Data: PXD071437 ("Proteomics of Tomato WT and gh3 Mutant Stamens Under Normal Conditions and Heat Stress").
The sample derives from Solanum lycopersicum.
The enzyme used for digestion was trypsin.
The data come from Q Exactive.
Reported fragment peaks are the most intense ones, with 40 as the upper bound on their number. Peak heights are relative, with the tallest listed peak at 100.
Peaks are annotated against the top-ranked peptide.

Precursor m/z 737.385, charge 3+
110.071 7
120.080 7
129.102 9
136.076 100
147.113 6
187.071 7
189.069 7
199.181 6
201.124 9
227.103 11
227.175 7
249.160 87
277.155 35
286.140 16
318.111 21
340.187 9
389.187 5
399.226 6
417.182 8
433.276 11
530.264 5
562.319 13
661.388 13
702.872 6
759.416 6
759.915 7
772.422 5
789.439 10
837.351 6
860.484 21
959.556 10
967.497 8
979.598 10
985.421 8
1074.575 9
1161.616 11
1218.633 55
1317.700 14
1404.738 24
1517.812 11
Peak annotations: 147.113 [y(1) +K], 433.276 [y(4) +TGK], 562.319 [y(5) +E], 661.388 [y(6) +V], 789.439 [y(7) +Q], 860.484 [y(8) +A], 959.556 [y(9) +V], 1074.575 [y(10) +D], 1161.616 [y(11) +S], 1218.633 [y(12) +G], 1317.700 [y(13) +V], 1404.738 [y(14) +S], 702.872 [y(14)^2], 1517.812 [y(15) +L], 759.416 [y(15)^2], 967.497 [y(19)^2], 277.155 [b(2) +YL], 129.102 [y(1)-H2O], 772.422 [y(7)-NH3], 249.160 [a(2)], 187.071 [GE internal], 189.069 [MG internal], 201.124 [LS internal], 286.140 [GEV internal], 318.111 [MGE internal], 399.226 [GEVL internal], 417.182 [MGEV internal], 136.076 [imm. Y], 759.915 [y(15)^2+i]
Interpretation: YLMGEVLSVGSDVAQVETGKK (99%)
PTMs: none
Formula: C96H160N24O33S
Monoisotopic mass: 2209.1300 Da
Intensity explained: 87%